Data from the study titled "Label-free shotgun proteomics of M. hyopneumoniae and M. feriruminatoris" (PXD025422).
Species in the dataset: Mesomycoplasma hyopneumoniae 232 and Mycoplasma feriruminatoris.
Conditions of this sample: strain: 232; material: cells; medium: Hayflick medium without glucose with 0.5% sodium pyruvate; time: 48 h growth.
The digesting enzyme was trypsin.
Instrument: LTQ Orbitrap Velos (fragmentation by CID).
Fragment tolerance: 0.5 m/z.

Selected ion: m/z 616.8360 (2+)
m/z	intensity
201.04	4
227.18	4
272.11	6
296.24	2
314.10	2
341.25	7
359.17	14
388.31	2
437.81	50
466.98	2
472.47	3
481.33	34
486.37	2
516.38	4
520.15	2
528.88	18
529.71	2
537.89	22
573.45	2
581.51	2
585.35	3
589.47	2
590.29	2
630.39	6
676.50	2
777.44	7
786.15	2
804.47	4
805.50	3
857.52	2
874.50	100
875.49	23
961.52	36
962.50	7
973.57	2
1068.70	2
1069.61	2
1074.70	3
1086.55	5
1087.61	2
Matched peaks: 388.31 [y3], 516.38 [y4], 630.39 [y5], 777.44 [y6], 874.50 [y7], 437.81 [y7^2+], 961.52 [y8], 481.33 [y8^2+], 1074.70 [y9], 537.89 [y9^2+], 272.11 [b3], 359.17 [b4], 973.57 [b9], 1086.55 [b10], 857.52 [y7-NH3], 528.88 [y9-H2O^2+], 341.25 [b4-H2O], 585.35 [b6-H2O], 1068.70 [b10-H2O], 1069.61 [b10-NH3], 875.49 [y7 M+1], 962.50 [y8 M+1], 1087.61 [b10 M+1]
Peptide call: SALSPFNQQIK
Conf.: 99%
Formula: C55H89N15O17
Bond coverage: 9 of 10
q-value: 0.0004